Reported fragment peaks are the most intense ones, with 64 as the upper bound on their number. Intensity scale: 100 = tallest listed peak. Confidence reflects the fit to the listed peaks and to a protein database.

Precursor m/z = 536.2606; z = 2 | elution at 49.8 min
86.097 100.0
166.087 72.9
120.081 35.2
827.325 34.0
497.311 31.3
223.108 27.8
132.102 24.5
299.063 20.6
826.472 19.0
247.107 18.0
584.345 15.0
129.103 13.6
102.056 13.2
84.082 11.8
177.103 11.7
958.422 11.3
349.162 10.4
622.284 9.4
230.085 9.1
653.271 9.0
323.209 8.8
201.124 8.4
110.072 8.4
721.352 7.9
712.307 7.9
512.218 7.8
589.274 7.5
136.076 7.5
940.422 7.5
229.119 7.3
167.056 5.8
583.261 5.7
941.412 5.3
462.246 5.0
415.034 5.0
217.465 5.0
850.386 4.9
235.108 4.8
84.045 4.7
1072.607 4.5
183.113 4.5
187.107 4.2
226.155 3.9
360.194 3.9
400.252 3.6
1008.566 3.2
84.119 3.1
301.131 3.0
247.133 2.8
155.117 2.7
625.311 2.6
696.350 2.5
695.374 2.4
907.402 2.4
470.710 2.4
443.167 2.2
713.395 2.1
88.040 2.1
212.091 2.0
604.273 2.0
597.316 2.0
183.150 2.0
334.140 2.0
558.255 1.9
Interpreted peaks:
* 84.045 = immonium E-H2O
* 86.097 = immonium L/I
* 88.040 = immonium D
* 102.056 = immonium E
* 110.072 = immonium H
* 132.102 = y1
* 136.076 = immonium Y
* 183.150 = a2
* 229.119 = y2-H2O
* 247.133 = y2
* 349.162 = internal PNH
* 462.246 = b4
* 470.710 = b8^2
* 583.261 = internal PNHYA
* 597.316 = a5
* 625.311 = b5
* 696.350 = b6
* 712.307 = internal PNHYAE
* 940.422 = b8
* 941.412 = y8-NH3
* 958.422 = y8
Peptide: IPNHYAEDL
Match confidence: secure, 99%
Other possibilities: none
Chemical formula: C48H70N12O16 | Calculated mass: 1070.5033 Da | Explained intensity: 34% | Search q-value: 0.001 | Source protein: Hypoxanthine-guanine phosphoribosyltransferase (HPRT1, P00492) | Protein's organism: Homo sapiens | Neutral mass: 1070.507 Da

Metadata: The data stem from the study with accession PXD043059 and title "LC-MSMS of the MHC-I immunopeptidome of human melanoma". organism=Homo sapiens. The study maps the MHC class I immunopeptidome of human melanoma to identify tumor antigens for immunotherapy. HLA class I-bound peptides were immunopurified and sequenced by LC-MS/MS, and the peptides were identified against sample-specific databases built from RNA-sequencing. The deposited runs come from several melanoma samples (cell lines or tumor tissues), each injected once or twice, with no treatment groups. Sample conditions: extract: MHC class I immunoprecipitated peptides. Protease: none. Mass spectrometer used: orbitrap.